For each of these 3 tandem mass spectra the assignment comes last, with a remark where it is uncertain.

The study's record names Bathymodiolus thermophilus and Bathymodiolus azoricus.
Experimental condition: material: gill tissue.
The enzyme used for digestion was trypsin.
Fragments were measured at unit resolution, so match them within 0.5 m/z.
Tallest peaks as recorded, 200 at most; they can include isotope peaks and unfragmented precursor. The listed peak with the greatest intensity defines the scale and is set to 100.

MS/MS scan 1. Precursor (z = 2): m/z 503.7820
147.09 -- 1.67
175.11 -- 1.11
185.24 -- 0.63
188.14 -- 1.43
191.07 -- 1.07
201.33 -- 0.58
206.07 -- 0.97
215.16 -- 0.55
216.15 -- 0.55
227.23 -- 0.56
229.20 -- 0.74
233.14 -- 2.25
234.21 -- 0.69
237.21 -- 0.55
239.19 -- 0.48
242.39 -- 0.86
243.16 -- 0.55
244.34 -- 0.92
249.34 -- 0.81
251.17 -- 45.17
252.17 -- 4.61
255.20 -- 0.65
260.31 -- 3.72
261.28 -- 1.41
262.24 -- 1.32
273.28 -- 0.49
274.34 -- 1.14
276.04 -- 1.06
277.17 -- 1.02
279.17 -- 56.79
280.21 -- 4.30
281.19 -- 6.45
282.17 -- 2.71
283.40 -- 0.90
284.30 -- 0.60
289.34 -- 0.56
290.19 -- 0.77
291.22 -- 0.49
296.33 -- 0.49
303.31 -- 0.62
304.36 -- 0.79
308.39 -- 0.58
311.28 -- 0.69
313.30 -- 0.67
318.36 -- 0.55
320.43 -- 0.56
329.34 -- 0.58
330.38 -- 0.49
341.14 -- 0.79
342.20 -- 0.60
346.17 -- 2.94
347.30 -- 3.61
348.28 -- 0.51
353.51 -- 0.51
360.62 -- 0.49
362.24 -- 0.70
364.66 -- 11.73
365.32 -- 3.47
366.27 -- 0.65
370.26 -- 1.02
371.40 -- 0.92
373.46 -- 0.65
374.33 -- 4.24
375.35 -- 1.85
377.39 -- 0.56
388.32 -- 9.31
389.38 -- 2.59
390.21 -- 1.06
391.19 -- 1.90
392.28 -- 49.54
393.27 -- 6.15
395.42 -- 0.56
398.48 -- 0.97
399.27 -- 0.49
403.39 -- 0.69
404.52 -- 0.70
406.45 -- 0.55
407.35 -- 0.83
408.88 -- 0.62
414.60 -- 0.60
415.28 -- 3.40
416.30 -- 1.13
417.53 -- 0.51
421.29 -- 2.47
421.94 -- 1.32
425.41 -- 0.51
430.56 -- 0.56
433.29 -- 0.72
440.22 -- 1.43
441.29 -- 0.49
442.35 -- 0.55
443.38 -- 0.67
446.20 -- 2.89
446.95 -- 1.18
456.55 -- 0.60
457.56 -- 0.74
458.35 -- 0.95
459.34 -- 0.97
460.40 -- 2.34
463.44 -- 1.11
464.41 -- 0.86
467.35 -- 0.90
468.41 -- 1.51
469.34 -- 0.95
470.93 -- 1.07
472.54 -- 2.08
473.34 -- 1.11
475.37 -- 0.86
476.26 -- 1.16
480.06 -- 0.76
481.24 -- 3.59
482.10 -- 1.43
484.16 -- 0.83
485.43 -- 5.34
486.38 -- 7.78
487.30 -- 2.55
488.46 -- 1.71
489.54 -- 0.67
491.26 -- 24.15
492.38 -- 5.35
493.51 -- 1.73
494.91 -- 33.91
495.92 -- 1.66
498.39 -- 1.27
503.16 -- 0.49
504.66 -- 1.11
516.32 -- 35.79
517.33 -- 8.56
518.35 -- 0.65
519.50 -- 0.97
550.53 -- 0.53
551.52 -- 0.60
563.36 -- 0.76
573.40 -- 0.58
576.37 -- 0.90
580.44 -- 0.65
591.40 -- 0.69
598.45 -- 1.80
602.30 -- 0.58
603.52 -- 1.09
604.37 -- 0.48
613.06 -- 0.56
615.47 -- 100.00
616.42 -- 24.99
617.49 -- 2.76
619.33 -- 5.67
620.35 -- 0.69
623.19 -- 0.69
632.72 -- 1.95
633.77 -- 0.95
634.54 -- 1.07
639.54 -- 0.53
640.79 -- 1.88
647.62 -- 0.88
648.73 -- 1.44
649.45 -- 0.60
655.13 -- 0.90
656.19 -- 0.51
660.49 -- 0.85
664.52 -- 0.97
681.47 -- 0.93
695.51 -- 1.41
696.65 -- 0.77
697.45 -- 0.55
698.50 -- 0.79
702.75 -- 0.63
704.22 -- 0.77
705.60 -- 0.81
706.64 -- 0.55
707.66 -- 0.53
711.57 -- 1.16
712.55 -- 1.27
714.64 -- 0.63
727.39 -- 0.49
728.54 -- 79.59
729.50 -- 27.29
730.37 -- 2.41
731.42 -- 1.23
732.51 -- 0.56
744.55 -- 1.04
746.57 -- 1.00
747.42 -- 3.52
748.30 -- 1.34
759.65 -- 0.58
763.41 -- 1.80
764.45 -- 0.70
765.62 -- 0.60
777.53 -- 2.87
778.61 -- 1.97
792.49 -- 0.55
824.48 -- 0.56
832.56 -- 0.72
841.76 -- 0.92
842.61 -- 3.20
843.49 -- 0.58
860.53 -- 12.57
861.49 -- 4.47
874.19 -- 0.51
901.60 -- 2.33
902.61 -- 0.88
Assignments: {"260.31": "y2 +LK", "388.32": "y3 +Q", "516.32": "y4 +Q", "615.47": "y5 +V", "728.54": "y6 +I", "364.66": "y6^2", "279.17": "b2 +DY", "392.28": "b3 +I", "491.26": "b4 +V", "619.33": "b5 +Q", "747.42": "b6 +Q", "860.53": "b7 +L", "374.33": "b3-18", "842.61": "b7-18", "251.17": "a2", "494.91": "prec-18^2", "389.38": "y3 M+1", "393.27": "b3 M+1", "492.38": "b4 M+1", "517.33": "y4 M+1", "616.42": "y5 M+1", "620.35": "b5 M+1", "729.50": "y6 M+1", "748.30": "b6 M+1", "843.49": "b7-18 M+1", "861.49": "b7 M+1"}
Rank 1: DYIVQQLK
Estimated confidence: 95%
Mods: none
Formula: C46H75N11O14
Theoretical neutral mass: 1005.5495 Da
Precursor error: -0.0 ppm
Matched intensity: 73%

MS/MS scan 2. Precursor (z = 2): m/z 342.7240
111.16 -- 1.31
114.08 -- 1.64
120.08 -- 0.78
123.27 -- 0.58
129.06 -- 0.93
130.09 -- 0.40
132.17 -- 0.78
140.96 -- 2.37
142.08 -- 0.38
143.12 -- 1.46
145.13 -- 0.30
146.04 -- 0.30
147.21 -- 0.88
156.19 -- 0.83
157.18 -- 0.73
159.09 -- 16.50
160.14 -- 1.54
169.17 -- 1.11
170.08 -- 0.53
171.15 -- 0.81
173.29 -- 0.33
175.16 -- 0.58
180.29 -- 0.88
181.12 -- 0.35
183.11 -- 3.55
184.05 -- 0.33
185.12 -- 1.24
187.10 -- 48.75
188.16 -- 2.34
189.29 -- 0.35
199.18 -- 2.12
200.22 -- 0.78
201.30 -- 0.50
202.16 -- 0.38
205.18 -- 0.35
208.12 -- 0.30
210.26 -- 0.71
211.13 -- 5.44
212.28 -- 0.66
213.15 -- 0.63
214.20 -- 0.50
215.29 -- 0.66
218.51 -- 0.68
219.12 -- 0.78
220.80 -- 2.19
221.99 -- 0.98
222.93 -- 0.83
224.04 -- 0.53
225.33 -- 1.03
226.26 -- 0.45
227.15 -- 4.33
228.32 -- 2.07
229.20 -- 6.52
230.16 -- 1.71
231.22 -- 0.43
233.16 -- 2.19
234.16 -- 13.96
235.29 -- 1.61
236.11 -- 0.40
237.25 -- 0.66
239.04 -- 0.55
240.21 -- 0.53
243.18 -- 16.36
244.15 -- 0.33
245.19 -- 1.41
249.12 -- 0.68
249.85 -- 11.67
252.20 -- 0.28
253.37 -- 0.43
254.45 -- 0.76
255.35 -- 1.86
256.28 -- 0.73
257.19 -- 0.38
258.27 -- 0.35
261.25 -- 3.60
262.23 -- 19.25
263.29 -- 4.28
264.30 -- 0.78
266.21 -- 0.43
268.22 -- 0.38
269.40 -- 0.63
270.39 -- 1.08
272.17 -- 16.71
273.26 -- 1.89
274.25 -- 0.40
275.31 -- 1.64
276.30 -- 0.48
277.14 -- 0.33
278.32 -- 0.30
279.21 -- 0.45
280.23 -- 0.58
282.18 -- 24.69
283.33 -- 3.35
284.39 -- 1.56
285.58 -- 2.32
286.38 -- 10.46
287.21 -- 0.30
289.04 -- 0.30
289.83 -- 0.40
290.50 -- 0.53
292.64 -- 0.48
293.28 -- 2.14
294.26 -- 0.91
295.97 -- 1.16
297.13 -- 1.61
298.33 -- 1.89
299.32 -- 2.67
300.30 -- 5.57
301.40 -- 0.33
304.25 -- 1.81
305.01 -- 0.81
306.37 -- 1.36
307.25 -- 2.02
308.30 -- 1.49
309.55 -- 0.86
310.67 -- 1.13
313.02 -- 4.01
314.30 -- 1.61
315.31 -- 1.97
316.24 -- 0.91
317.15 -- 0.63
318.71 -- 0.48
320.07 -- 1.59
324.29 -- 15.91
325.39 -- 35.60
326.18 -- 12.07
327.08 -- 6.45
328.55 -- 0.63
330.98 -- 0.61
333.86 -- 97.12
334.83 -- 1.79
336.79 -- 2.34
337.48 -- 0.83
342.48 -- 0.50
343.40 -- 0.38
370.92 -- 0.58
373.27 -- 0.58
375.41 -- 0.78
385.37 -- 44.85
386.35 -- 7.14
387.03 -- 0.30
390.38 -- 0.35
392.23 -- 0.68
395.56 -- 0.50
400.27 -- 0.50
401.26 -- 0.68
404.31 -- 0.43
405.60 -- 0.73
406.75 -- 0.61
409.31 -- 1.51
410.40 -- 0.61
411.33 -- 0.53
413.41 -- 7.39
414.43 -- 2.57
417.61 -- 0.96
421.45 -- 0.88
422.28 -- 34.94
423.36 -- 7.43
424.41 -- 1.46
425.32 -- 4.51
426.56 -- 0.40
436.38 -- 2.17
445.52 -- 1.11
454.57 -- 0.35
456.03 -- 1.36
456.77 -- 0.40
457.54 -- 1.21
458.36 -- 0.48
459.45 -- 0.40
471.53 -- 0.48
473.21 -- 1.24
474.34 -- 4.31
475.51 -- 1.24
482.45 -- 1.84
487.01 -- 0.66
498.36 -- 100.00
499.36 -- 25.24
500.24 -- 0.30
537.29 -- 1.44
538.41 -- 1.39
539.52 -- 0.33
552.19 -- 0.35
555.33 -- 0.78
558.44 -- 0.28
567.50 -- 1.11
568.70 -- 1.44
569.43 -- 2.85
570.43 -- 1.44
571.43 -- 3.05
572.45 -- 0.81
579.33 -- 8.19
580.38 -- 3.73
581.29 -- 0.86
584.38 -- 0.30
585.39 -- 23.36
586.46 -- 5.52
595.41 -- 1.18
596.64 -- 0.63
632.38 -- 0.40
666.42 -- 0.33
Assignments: none
Rank 1: no confident match

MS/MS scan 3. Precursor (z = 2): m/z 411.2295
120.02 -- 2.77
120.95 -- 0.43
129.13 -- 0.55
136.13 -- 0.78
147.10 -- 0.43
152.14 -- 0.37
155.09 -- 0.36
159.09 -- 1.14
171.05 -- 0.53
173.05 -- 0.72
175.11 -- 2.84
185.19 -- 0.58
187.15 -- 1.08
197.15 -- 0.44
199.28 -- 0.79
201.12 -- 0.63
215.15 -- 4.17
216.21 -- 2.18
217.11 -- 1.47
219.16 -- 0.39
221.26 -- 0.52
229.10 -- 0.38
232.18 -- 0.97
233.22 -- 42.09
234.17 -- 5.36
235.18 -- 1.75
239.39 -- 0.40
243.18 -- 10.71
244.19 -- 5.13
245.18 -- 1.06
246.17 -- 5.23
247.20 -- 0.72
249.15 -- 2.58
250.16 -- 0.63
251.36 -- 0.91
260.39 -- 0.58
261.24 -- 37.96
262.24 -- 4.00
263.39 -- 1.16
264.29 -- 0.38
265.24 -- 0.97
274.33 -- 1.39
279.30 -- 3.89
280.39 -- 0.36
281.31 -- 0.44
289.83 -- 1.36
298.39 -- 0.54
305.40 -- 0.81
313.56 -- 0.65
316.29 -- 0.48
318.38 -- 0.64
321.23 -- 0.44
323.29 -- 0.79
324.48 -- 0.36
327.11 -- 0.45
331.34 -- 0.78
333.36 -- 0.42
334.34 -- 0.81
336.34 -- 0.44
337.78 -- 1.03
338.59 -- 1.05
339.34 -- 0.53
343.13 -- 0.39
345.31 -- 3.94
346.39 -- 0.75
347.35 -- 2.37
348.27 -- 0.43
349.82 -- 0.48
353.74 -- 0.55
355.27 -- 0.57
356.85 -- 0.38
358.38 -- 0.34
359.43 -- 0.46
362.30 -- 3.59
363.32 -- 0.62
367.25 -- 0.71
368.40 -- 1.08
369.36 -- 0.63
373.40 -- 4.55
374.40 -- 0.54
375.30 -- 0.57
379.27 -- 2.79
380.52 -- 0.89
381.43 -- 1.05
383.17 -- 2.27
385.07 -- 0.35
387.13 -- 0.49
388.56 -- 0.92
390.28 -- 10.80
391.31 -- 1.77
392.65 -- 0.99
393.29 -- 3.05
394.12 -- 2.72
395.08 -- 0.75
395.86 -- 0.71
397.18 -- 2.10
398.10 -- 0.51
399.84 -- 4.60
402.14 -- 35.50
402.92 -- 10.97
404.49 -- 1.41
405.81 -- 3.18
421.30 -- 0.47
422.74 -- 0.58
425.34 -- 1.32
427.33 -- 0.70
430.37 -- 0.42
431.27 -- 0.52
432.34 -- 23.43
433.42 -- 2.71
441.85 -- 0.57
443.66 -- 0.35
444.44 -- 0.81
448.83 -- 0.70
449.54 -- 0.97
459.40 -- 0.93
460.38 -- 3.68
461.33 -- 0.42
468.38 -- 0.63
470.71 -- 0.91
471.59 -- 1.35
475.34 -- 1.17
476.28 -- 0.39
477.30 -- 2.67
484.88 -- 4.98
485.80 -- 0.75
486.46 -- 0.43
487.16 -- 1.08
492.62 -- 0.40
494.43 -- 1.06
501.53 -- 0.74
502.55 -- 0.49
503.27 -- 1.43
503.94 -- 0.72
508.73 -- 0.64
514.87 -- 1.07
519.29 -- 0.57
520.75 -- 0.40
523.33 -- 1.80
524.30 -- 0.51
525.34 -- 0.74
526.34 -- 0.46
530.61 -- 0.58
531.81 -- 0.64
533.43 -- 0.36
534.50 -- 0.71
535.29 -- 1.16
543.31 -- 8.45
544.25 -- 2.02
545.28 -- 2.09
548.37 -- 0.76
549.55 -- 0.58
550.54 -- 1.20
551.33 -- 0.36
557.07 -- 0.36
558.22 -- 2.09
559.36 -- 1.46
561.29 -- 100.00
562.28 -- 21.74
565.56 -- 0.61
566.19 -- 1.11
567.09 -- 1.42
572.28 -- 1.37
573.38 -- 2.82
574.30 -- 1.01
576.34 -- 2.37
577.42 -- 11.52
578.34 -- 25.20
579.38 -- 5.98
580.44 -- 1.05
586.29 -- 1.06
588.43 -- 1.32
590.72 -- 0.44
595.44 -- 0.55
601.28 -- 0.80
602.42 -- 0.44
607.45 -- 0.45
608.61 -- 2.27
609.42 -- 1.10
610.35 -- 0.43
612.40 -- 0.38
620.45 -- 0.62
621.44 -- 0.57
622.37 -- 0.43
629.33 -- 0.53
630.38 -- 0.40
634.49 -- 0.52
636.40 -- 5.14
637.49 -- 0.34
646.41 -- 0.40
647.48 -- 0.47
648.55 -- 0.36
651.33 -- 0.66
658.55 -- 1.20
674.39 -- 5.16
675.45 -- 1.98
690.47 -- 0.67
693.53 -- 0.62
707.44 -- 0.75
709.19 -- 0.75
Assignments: {"175.11": "y1 +R", "246.17": "y2 +A", "345.31": "y3 +V", "432.34": "y4 +S", "561.29": "y5 +E", "674.39": "y6 +L", "261.24": "b2 +FL", "390.28": "b3 +E", "477.30": "b4 +S", "576.34": "b5 +V", "543.31": "y5-18", "243.18": "b2-18", "233.22": "a2", "362.30": "a3", "402.14": "prec-18^2", "391.31": "b3 M+1", "433.42": "y4 M+1", "562.28": "y5 M+1", "675.45": "y6 M+1"}
Rank 1: FLESVAR
Estimated confidence: 90%
Mods: none
Formula: C37H60N10O11
Theoretical neutral mass: 820.4443 Da
Precursor error: +0.2 ppm
Matched intensity: 57%